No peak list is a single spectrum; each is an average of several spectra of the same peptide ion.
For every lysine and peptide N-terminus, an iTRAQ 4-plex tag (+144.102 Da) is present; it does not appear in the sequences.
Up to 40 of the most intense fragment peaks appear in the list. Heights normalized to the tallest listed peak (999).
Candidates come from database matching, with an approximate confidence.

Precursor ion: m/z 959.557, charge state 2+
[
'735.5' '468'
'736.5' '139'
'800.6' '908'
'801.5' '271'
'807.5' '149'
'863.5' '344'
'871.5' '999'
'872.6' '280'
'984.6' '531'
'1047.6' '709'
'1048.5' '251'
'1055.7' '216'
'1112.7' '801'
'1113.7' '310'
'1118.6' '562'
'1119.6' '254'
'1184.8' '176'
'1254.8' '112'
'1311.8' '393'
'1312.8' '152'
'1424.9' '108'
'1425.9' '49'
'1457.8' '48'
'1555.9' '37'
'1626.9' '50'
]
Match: FAMLGAAGAIAPEILGK
Confidence in the match: confident, 99%
Intensity explained: 96% | Backbone bonds with an ion: 12 of 16 | Source protein: Photosystem I chlorophyll a/b-binding protein 3-1, chloroplastic (LHCA3, Q9SY97) | Residues: 106-122 | Species: Arabidopsis thaliana | Order not shown by the fragments: P12-I14, L15-K17
Peak assignments: y7 871.5 | y6 800.6 | y10 1112.7 | b10 1047.6 | b11 1118.6 | y8 984.6 | b6 735.5 | y13 1311.8 | b8 863.5 | y10 M+1 1113.7 | y7 M+1 872.6 | y6 M+1 801.5 | b11 M+1 1119.6 | b10 M+1 1048.5 | y9 1055.7 | y13 M+1 1312.8 | b6 M+1 736.5 | y12 1254.8 | y14 1424.9 | y16 1626.9 | y14 M+1 1425.9 | b14 1457.8 | y15 1555.9

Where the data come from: This sample is of Arabidopsis thaliana origin. Fragmentation was done with CID. Fragment tolerance: 0.5 m/z.